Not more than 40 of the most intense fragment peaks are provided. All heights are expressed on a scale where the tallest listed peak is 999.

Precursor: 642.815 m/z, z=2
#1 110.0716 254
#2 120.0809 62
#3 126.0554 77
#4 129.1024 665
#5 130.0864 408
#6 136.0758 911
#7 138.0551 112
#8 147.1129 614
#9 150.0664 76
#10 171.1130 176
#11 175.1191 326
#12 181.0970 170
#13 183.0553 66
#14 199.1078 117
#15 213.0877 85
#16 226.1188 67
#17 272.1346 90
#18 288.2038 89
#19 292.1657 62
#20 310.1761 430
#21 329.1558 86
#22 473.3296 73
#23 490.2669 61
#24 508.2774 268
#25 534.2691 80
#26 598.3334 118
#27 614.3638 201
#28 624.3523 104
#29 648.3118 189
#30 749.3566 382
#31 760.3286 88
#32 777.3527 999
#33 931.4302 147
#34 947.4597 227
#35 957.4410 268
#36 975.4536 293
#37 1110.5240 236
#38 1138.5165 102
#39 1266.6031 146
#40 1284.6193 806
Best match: RDYVGGEPTYK (99%)
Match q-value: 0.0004
Labelled peaks: y1-H2O (129.1024), y1-NH3 (130.0864), Y immonium (136.0758), y1 (147.1129), int(PT-CO) (171.1130), int(PT-H2O) (181.0970), int(PT) (199.1078), b2 (272.1346), y2-H2O (292.1657), y2 (310.1761), y4-H2O (490.2669), y4 (508.2774), b4 (534.2691), b6 (648.3118), a7 (749.3566), b7-NH3 (760.3286), b7 (777.3527), a9 (947.4597), b9-H2O (957.4410), b9 (975.4536), a10 (1110.5240), b10 (1138.5165), prec (1284.6193)

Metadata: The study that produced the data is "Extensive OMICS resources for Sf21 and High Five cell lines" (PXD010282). The study's record names Spodoptera frugiperda and Trichoplusia ni. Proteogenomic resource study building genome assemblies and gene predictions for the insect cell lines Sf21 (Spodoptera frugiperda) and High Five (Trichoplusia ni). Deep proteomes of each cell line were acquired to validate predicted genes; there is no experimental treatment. Sample details: strain: Sf21; material: cells; extract: tryptic peptides, high pH reversed-phase prefractionated; method: MaxQuant Andromeda peak list, HCD FTMS. The proteins had been digested by trypsin. Charge deconvolution was applied to those fragments whose charge was readable.